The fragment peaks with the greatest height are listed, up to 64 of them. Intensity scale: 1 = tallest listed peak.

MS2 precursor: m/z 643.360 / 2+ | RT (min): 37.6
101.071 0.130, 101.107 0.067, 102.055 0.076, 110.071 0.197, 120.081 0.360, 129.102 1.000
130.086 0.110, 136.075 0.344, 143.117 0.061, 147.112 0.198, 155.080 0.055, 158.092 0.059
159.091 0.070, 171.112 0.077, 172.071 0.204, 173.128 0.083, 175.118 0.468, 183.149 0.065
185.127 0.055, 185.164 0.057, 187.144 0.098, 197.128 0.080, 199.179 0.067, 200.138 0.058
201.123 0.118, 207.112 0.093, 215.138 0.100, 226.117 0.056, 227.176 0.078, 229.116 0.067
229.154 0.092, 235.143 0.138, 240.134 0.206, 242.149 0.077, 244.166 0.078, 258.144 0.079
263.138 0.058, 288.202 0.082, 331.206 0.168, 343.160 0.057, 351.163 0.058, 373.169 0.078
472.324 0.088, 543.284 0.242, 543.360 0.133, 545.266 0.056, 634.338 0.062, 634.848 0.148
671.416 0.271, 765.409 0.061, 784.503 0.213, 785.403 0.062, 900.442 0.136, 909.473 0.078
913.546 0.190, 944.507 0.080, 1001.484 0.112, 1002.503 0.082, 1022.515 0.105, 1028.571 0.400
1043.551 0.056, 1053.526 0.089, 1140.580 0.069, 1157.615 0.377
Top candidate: KEDELQAALLR (99%)
Mods: none | Molecular formula: C55H96N16O19 | Protein match: Myosin-14 (Myh14, Q6URW6) | Species: Mus musculus | Neutral mass: 1284.705 Da
Identified fragments:
101.071 0.130 "imm(Q)", 101.107 0.067 "a1", 102.055 0.076 "imm(E)", 110.071 0.197 "n/a", 120.081 0.360 "n/a", 129.102 1.000 "n/a"
130.086 0.110 "n/a", 136.075 0.344 "n/a", 143.117 0.061 "n/a", 147.112 0.198 "n/a", 155.080 0.055 "n/a", 158.092 0.059 "y1-NH3"
159.091 0.070 "n/a", 171.112 0.077 "n/a", 172.071 0.204 "n/a", 173.128 0.083 "n/a", 175.118 0.468 "y1", 183.149 0.065 "n/a"
185.127 0.055 "n/a", 185.164 0.057 "n/a", 187.144 0.098 "n/a", 197.128 0.080 "n/a", 199.179 0.067 "n/a", 200.138 0.058 "n/a"
201.123 0.118 "n/a", 207.112 0.093 "n/a", 215.138 0.100 "n/a", 226.117 0.056 "n/a", 227.176 0.078 "n/a", 229.116 0.067 "n/a"
229.154 0.092 "n/a", 235.143 0.138 "n/a", 240.134 0.206 "b2-H2O", 242.149 0.077 "n/a", 244.166 0.078 "n/a", 258.144 0.079 "b2"
263.138 0.058 "n/a", 288.202 0.082 "y2", 331.206 0.168 "n/a", 343.160 0.057 "n/a", 351.163 0.058 "n/a", 373.169 0.078 "b3"
472.324 0.088 "y4", 543.284 0.242 "n/a", 543.360 0.133 "y5", 545.266 0.056 "n/a", 634.338 0.062 "n/a", 634.848 0.148 "parent-NH3++"
671.416 0.271 "y6", 765.409 0.061 "n/a", 784.503 0.213 "y7", 785.403 0.062 "n/a", 900.442 0.136 "n/a", 909.473 0.078 "n/a"
913.546 0.190 "y8", 944.507 0.080 "n/a", 1001.484 0.112 "n/a", 1002.503 0.082 "n/a", 1022.515 0.105 "n/a", 1028.571 0.400 "y9"
1043.551 0.056 "n/a", 1053.526 0.089 "n/a", 1140.580 0.069 "y10-NH3", 1157.615 0.377 "y10"

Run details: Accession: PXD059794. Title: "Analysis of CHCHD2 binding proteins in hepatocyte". The sample analysed here came from Mus musculus. Sample conditions: material: primary hepatocytes; genotype: overexpression of human CHCHD2 (adenovirus); extract: co-immunoprecipitation eluate. Proteins were subjected to digestion with trypsin. Measured on Q Exactive HF.